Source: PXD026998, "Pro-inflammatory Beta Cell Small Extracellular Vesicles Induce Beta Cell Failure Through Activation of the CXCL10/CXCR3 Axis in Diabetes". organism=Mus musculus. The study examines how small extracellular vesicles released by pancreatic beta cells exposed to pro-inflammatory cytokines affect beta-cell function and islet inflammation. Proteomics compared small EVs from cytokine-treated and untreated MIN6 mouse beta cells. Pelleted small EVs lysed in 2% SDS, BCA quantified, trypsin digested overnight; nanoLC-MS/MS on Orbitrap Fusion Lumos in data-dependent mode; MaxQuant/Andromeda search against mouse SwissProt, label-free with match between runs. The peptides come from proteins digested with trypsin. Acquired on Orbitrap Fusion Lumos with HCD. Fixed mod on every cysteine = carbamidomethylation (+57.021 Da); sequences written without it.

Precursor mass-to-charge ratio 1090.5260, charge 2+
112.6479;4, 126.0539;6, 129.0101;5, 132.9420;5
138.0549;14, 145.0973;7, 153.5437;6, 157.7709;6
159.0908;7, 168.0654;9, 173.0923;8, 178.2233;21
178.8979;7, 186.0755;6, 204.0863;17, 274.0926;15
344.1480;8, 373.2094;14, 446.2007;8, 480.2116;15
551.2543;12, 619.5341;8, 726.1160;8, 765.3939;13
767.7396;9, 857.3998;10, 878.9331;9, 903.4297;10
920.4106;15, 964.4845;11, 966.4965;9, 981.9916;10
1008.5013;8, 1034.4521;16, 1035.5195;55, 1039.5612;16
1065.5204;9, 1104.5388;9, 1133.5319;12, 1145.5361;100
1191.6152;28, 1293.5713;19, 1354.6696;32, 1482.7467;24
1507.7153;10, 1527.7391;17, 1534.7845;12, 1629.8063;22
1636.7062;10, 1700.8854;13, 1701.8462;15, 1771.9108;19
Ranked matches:
1. SSAYAAFQYRPPSTWLTAY, 0.99
Modifications: none
Formula: C103H142N24O29
Precursor mass error: -0.0 ppm
Intensity explained: 50%
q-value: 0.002
From protein: Complement C3 (C3, Q2UVX4)
Neutral mass: 2179.037 Da
Peptide ends: one end was not made by the enzyme
Marked peaks: 145.0973 is int(TA-CO) | 159.0908 is imm W | 173.0923 is int(TA) | 480.2116 is b5 | 551.2543 is b6 | 857.3998 is b15^2+ | 964.4845 is b17^2+ | 1035.5195 is y9 | 1145.5361 is b10 | 1191.6152 is y10 | 1354.6696 is y11 | 1482.7467 is y12 | 1527.7391 is b14 | 1629.8063 is y13 | 1700.8854 is y14 | 1771.9108 is y15